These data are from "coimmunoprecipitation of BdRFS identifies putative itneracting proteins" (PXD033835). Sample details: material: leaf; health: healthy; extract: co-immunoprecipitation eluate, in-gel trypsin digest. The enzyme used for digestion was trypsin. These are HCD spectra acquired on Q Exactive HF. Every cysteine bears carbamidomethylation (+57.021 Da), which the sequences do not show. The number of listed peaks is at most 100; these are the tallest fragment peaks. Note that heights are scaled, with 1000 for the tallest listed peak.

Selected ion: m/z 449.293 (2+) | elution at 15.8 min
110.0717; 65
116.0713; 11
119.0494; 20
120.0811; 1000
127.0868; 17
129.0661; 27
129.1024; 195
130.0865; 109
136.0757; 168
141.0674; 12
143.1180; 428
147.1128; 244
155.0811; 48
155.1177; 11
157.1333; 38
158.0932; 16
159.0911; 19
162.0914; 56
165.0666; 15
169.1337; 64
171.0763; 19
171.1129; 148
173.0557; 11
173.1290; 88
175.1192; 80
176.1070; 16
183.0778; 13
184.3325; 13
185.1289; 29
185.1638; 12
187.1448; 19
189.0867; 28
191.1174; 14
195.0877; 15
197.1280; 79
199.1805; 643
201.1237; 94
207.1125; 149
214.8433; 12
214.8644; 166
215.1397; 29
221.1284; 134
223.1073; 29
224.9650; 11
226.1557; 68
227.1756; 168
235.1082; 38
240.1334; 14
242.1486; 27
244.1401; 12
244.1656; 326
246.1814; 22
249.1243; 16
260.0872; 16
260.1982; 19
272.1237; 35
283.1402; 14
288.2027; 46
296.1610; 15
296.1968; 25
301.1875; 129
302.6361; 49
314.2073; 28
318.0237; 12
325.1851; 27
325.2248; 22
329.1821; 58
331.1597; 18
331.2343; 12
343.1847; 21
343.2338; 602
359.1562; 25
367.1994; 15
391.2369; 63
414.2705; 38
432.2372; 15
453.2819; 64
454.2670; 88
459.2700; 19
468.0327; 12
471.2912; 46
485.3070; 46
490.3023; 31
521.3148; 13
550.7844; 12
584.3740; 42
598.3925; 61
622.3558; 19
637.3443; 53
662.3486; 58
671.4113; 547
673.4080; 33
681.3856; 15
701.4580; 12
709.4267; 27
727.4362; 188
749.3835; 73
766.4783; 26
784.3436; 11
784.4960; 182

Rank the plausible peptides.
ILSIQPVK - very high, 99%

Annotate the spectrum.
m/z 129.1024: y1-H2O
m/z 130.0865: y1-NH3
m/z 147.1128: y1
m/z 199.1805: a2
m/z 227.1756: b2
m/z 246.1814: y2
m/z 296.1968: b3-H2O
m/z 314.2073: b3
m/z 325.1851: int QPV
m/z 325.2248: y3-H2O
m/z 329.1821: int SIQ
m/z 343.2338: y3
m/z 453.2819: y4-H2O
m/z 454.2670: y4-NH3
m/z 471.2912: y4
m/z 584.3740: y5
m/z 671.4113: y6
m/z 766.4783: y7-H2O
m/z 784.4960: y7

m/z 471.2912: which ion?
The ion at m/z 471.2912 is y4, corresponding to the last 4 residues (QPVK), charge 1+.